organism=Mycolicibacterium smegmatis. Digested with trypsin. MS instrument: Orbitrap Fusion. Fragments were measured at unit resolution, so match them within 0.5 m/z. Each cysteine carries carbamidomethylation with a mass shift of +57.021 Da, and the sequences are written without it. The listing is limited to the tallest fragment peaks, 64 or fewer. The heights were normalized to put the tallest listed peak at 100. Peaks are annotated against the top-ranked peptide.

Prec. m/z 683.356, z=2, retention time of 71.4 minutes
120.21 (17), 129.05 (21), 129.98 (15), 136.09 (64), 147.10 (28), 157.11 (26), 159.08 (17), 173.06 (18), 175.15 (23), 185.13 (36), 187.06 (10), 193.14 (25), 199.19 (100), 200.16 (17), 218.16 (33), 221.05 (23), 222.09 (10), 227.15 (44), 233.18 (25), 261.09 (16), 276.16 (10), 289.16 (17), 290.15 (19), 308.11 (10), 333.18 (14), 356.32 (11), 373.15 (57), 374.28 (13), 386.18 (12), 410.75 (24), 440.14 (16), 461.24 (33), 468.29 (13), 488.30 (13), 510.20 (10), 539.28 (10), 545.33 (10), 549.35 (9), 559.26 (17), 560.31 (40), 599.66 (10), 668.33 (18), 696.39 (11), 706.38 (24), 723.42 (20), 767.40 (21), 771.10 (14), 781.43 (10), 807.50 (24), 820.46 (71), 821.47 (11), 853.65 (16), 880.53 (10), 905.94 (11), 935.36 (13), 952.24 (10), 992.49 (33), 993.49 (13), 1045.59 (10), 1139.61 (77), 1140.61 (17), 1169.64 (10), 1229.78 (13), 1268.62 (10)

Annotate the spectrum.
147.10 is y1 | 276.16 is y2 | 373.15 is y3 | 488.30 is y4 | 706.38 is y6 | 935.36 is y8 | 468.29 is y8++ | 992.49 is y9 | 1139.61 is y10 | 227.15 is b2 | 374.28 is b3 | 129.05 is y1-H2O | 356.32 is b3-H2O | 199.19 is a2 | 559.26 is y5 or b5 | 807.50 is b7 or y7 | 120.21 is Imm-F | 1140.61 is y10 isotope

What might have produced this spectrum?
LIFGQTFADPEK (confidence 99%)

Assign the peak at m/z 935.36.
The ion y8 accounts for m/z 935.36: the last 8 residues (QTFADPEK), charge 1+.